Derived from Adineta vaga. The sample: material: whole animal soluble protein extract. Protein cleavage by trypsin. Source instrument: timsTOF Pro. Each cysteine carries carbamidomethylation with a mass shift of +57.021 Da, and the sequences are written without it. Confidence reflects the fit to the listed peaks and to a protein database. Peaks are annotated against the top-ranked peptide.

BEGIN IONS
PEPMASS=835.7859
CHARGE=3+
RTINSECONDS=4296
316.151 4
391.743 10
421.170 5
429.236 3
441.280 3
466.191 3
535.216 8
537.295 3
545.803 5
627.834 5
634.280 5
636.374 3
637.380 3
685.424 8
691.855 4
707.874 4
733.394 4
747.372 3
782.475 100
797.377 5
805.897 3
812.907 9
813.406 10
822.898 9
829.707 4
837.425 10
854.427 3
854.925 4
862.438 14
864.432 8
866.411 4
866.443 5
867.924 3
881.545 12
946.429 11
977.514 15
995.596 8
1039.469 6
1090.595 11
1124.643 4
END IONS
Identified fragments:
685.424 y6
782.475 y7
391.743 y7^2+
881.545 y8
995.596 y9
441.280 b4
733.394 b6
864.432 b7
977.514 b8
1090.595 b9
545.803 b9^2+
691.855 b11^2+
812.907 b13^2+
862.438 b14^2+
537.295 b9-NH3^2+
747.372 b12-NH3^2+
421.170 internal-QEY
535.216 internal-YEQN
636.374 internal-PPTQLV
813.406 b13^2+ M+1
Match: K(me)LGQEYMLIYEQNVPPTQLVK
Match probability: 0.45
Could also be: KLGQE(me)YMLIYEQNVPPTQLVK 0.45
Same sequence; the site is what is uncertain.
Measured neutral mass: 2504.336 Da